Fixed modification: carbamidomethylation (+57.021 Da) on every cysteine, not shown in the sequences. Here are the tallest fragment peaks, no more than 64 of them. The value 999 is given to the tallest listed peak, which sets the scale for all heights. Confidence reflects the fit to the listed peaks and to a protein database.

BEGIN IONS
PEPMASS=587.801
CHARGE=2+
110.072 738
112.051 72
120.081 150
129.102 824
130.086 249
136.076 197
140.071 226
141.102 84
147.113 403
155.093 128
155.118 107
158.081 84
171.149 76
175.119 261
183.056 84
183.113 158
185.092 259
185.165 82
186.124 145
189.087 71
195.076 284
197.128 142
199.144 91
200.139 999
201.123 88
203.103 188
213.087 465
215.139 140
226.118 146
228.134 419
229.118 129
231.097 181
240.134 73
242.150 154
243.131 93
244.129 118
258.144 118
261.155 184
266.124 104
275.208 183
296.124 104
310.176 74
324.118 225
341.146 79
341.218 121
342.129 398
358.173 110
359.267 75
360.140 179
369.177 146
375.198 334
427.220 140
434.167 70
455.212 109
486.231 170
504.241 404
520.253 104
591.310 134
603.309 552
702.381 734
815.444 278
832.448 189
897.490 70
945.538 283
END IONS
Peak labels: y1 = 147.113, y2 = 261.155, y3 = 375.198, y4 = 504.241, y5 = 603.309, y6 = 702.381, b2 = 231.097, b3 = 360.140, y1-H2O = 129.102, y1-NH3 = 130.086, y2-NH3 = 244.129, y3-NH3 = 358.173, y4-H2O = 486.231, b2-H2O = 213.087, b3-H2O = 342.129, b4-H2O = 455.212, a2 = 203.103
Potential peptides:
* ETEIVVENNK 99%
Chemical formula: C49H83N13O20 | Theoretical neutral mass: 1173.5877 Da | Intensity explained: 41% | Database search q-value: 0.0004 | Source protein: Serine/arginine repetitive matrix protein 2 isoform X1 (LOC118267017, A0A9R0EIE2) | Location: 886-895 | Observed mass: 1173.587 Da | Order taken from the database: E1-T2

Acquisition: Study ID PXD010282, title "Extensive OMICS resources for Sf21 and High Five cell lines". Organisms in this study: Spodoptera frugiperda and Trichoplusia ni. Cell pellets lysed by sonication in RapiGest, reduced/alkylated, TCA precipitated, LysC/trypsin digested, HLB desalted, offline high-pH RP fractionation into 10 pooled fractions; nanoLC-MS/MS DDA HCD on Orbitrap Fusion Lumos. Experimental condition: strain: Sf21; material: cells; extract: tryptic peptides, high pH reversed-phase prefractionated; method: MaxQuant Andromeda peak list, HCD FTMS. The proteins had been digested by trypsin. Note that fragments of known charge are reported as if singly charged.